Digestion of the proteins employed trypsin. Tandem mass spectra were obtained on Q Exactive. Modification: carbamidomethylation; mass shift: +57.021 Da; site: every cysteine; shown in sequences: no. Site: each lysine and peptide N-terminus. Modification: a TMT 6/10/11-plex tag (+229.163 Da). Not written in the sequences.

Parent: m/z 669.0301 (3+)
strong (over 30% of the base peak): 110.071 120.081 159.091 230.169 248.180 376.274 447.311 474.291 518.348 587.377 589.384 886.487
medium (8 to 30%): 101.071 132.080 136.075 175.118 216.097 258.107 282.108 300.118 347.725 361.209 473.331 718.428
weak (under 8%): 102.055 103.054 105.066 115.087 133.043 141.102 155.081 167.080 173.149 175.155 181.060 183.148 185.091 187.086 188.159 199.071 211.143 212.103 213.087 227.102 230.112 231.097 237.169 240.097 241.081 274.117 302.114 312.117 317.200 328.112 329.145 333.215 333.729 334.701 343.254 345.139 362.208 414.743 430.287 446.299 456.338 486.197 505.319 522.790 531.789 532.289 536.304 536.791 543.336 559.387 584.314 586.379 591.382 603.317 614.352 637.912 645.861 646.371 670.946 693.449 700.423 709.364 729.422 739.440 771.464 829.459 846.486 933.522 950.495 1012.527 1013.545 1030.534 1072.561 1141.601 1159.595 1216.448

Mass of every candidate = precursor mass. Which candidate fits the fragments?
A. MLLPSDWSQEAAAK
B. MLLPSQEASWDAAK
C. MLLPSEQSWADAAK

A, sequence MLLPSDWSQEAAAK.

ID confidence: 0.99
Assignments:
101.07  imm(Q)
102.06  imm(E)
159.09  imm(W)
167.08  internal-PS-H2O
183.15  internal-LP-CO
185.09  internal-PS
211.14  internal-LP
216.10  internal-SQ
230.11  internal-QE-CO
230.17  intact tag
240.10  internal-QE-H2O
258.11  internal-QE
274.12  internal-WS
282.11  internal-PSD-H2O
300.12  internal-PSD
302.11  internal-DW
329.15  internal-QEA
333.22  a1
345.14  internal-SQE
361.21  b1
376.27  y1
414.74  y6-H2O++
430.29  y2-NH3
446.30  a2
447.31  y2
474.29  b2
486.20  internal-PSDW
518.35  y3
559.39  a3
587.38  b3
589.38  y4
700.42  y5-H2O
718.43  y5
771.46  b5
829.46  y6-NH3
846.49  y6
886.49  b6
933.52  y7
1072.56  b7
1159.60  b8